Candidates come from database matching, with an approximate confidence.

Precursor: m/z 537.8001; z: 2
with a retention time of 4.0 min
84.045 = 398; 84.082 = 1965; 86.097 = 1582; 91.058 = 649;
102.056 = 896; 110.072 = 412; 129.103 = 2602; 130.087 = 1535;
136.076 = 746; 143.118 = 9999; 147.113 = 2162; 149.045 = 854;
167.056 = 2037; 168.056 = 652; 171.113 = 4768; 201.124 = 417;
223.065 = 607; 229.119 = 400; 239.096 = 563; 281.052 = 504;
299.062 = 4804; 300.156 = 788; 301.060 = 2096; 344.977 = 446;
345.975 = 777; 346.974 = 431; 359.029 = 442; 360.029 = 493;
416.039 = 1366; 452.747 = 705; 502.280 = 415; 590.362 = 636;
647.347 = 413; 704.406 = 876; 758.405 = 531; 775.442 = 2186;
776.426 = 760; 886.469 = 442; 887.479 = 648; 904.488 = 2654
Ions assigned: imm E-H2O = 84.045, imm K-NH3 = 84.082, imm L/I = 86.097, imm E = 102.056, y1-H2O = 129.103, y1-NH3 = 130.087, a2 = 143.118, y1 = 147.113, b2 = 171.113, internal SI = 201.124, internal VE = 229.119, b3 = 300.156, y8++ = 452.747, y9++ = 502.280, y5 = 590.362, y6 = 704.406, y7 = 775.442, y8-H2O = 886.469, y8 = 904.488
Hits:
* AVEANSRSIK [very high]
Modifications: none | Formula: C44H79N15O16 | Precursor error: +2.5 ppm | Cleavages seen: 6 of 9 | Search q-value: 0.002 | Source protein: Large ribosomal subunit protein bL9 (rplI, A0A0K2G6G8) | Residues: 36-45 | Taxon: Nitrospira moscoviensis | Measured neutral mass: 1073.586 Da | Stretches of unproven order: S6-I9

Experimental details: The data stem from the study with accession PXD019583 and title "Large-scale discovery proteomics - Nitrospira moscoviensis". Species: Nitrospira moscoviensis. Experimental condition: strain: M-1; genome: NZ_CP011801.1; material: cells; medium: NOB mineral salts medium with nitrite; setting: membrane bioreactor, steady state; extract: membrane protein fraction (DDM solubilised). Digestion of the proteins employed trypsin. Instrument of acquisition: Q Exactive.